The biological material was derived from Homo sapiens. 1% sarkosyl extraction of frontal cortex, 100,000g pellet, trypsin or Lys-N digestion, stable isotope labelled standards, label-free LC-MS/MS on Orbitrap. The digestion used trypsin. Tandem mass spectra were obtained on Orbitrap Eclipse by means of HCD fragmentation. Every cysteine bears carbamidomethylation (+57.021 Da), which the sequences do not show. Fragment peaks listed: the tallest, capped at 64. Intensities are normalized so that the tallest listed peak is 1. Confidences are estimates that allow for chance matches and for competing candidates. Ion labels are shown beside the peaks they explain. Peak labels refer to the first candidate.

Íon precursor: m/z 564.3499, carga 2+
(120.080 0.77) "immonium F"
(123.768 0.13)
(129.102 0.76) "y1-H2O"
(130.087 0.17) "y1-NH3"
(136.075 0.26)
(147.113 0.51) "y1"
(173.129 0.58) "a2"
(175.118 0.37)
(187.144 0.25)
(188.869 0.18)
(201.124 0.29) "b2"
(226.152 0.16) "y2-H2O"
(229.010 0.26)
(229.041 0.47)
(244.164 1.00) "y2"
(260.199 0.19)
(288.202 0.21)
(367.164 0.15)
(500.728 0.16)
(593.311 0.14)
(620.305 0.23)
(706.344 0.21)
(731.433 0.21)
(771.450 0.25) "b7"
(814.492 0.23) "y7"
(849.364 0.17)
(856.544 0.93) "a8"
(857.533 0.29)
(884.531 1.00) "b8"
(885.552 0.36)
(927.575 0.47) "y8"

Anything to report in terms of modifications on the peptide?
No reportable modification.

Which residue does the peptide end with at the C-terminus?
Lysine [K].

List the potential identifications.
  SLLGRPFLPK [99%]

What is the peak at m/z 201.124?
The ion at m/z 201.124 is b2, corresponding to the first 2 residues (SL), charge 1+.